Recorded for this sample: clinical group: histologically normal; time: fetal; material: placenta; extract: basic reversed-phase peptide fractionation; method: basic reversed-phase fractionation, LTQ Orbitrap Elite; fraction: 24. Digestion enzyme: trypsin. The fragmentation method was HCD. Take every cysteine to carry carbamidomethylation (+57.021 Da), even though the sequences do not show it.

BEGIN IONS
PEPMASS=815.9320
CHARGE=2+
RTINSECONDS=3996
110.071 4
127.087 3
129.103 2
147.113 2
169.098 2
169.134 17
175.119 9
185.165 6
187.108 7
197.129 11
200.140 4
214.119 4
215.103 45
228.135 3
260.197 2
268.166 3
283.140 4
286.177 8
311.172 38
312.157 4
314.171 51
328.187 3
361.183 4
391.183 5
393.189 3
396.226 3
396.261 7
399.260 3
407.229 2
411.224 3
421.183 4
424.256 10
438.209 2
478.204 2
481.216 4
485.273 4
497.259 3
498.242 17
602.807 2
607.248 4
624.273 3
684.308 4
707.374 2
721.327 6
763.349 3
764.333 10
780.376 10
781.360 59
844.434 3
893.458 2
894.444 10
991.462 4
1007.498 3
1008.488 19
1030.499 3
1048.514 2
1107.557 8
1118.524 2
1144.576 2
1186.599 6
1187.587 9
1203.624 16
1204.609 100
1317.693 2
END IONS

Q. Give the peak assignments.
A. 110.071: imm H; 169.134: int PV-CO; 175.119: y1; 187.108: a2; 197.129: int PV; 200.140: int NL-CO; 214.119: int VN; 215.103: b2; 228.135: int NL; 268.166: int LPG; 286.177: a3; 311.172: int PVN; 314.171: b3; 328.187: int DVI; 361.183: y3; 391.183: y7²⁺; 421.183: int PGEH; 424.256: int IPVN; 478.204: int PGEHG; 481.216: y4-NH3; 498.242: y4; 602.807: y11²⁺; 607.248: int PGEHGQ[+0.9840]; 684.308: y6; 763.349: y7-H2O; 764.333: y7-NH3; 781.360: y7; 894.444: y8; 991.462: y9-NH3; 1008.488: y9; 1107.557: y10; 1186.599: y11-H2O; 1187.587: y11-NH3; 1204.609: y11; 1317.693: y12

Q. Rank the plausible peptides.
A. VDVIPVNLPGEHGQ[+0.9840]R, probability 0.99

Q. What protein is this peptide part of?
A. Fibronectin (FN1, P02751), residues 939 to 953.

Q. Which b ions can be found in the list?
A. b2 and b3.